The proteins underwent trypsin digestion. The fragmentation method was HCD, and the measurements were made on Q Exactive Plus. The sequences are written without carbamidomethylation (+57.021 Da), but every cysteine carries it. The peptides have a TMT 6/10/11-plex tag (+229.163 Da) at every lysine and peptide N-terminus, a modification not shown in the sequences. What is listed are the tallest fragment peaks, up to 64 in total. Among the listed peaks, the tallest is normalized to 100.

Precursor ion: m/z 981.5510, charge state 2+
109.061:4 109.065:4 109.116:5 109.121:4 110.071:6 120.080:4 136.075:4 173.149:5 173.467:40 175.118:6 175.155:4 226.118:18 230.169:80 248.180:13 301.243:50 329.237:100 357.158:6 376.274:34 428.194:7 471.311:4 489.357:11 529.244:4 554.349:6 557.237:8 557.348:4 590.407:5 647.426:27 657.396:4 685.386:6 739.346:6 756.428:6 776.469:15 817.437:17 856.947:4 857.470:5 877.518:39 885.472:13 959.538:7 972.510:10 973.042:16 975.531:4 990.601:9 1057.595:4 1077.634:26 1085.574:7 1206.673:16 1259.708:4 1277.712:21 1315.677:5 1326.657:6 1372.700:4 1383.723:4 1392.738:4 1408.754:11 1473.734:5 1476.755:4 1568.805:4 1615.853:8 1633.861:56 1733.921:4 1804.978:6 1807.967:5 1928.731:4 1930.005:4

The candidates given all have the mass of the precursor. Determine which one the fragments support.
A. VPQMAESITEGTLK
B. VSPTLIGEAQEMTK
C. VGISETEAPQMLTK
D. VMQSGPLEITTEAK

VPQMAESITEGTLK, choice A. For the b and y ions, the match counts are 23 for A, 4 for B, 6 for C and 4 for D.

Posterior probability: 99%
Explained peaks:
y1: 376.274
y2: 489.357
y3: 590.407
y4: 647.426
y5: 776.469
y6: 877.518
y7: 990.601
y8: 1077.634
y9: 1206.673
y10: 1277.712
y11: 1408.754
y13: 1633.861
y13 2+: 817.437
b1: 329.237
b3: 554.349
b4: 685.386
b5: 756.428
b6: 885.472
b7: 972.510
b8: 1085.574
b10: 1315.677
b11: 1372.700
b12: 1473.734
y10-H2O: 1259.708
y13-H2O: 1615.853
b13-H2O: 1568.805
a1: 301.243
a4: 657.396
a6: 857.470
a8: 1057.595
parent-NH3 2+: 973.042
int(PQ): 226.118
int(PQM): 357.158
int(PQMA): 428.194
int(PQMAE): 557.237
tag ion: 230.169